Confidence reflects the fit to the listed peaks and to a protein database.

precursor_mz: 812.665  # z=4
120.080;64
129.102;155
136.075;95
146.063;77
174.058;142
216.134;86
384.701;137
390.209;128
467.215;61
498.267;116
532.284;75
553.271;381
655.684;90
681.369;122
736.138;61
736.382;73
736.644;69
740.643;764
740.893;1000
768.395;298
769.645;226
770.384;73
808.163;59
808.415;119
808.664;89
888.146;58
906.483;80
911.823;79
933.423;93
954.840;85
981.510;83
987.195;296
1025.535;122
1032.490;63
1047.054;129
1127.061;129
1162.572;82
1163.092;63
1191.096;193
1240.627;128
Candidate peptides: {"[+42.0106]-MDPEASDLSRGILALRDVAAEAGVSKYTGGR": 0.90}
Formula: C137H227N41O48S
Bond coverage: 12 of 30
Stretches of unproven order: S6-E21, T28-R31
Ion assignments:
120.080;64 [unassigned]
129.102;155 [unassigned]
136.075;95 [immonium Y]
146.063;77 [a1]
174.058;142 [b1]
216.134;86 [internal SK]
384.701;137 [y7^2+]
390.209;128 [y4]
467.215;61 [unassigned]
498.267;116 [y10^2+]
532.284;75 [unassigned]
553.271;381 [y5]
655.684;90 [unassigned]
681.369;122 [y6]
736.138;61 [unassigned]
736.382;73 [unassigned]
736.644;69 [unassigned]
740.643;764 [y29^4+]
740.893;1000 [y29^4+ 13C]
768.395;298 [y7]
769.645;226 [unassigned]
770.384;73 [unassigned]
808.163;59 [precursor-18^4+]
808.415;119 [precursor-17^4+]
808.664;89 [precursor-17^4+ 13C]
888.146;58 [y26^3+]
906.483;80 [y9-18]
911.823;79 [y27^3+]
933.423;93 [unassigned]
954.840;85 [y28^3+]
981.510;83 [unassigned]
987.195;296 [y29^3+]
1025.535;122 [y30^3+]
1032.490;63 [unassigned]
1047.054;129 [unassigned]
1127.061;129 [b21^2+]
1162.572;82 [b22^2+]
1163.092;63 [unassigned]
1191.096;193 [b23^2+]
1240.627;128 [b24^2+]

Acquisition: Sample from Homo sapiens. Which fragmentation method? HCD.